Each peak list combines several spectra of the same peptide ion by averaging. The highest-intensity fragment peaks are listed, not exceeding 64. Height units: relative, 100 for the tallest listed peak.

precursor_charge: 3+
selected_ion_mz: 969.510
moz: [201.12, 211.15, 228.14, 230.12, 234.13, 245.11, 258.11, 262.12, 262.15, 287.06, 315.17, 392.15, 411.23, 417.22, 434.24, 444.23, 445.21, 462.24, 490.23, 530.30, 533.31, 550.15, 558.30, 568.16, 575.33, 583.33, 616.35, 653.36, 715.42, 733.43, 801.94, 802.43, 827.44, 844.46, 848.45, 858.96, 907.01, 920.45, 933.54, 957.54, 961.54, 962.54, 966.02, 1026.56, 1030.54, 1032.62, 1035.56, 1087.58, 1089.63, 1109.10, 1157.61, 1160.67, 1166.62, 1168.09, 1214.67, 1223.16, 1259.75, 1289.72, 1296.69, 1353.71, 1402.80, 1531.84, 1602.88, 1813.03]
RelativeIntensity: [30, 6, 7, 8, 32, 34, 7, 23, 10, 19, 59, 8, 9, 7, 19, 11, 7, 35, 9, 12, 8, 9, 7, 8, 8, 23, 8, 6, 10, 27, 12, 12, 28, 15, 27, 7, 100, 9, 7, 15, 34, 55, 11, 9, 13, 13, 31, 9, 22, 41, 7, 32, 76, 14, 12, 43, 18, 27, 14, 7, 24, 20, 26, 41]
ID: SLNFLDFEQPIAELEAKIDSLTAVSR
How sure: very high, 99%
Alternative assignments: -
Modifications: none | Organism: Escherichia coli | Residues whose order the peaks leave open: S1-L2, E8-Q9, P10-I11, S20-L21, T22-V24, S25-R26
Peak annotations: 201.12 b(2) | 211.15 int(PI) | 228.14 int(LN) | 230.12 int(EQ-28) | 234.13 int(NF-28) | 258.11 int(EQ) | 262.12 int(NF) | 262.15 y(2) | 315.17 b(3) | 392.15 int(DFE) | 411.23 int(PIAE) | 434.24 a(4) | 444.23 b(4)-18 | 445.21 b(4)-17 | 462.24 b(4) | 490.23 int(NFLD) | 533.31 y(5) | 558.30 b(5)-17 | 575.33 b(5) | 653.36 int(PIAELE) | 715.42 y(7)-18 | 733.43 y(7) | 801.94 y(15)^2 | 848.45 y(8) | 907.01 y(17)^2 | 961.54 y(9) | 962.54 y(18)-17^2 | 1026.56 y(19)-18^2 | 1035.56 y(19)^2 | 1089.63 y(10) | 1109.10 y(20)^2 | 1157.61 y(21)-18^2 | 1160.67 y(11) | 1166.62 y(21)^2 | 1223.16 y(22)^2 | 1289.72 y(12) | 1296.69 y(23)^2 | 1353.71 y(24)^2 | 1402.80 y(13) | 1531.84 y(14) | 1602.88 y(15) | 1813.03 y(17)

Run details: In terms of species, the sample is from Escherichia coli. Precursors were fragmented using HCD.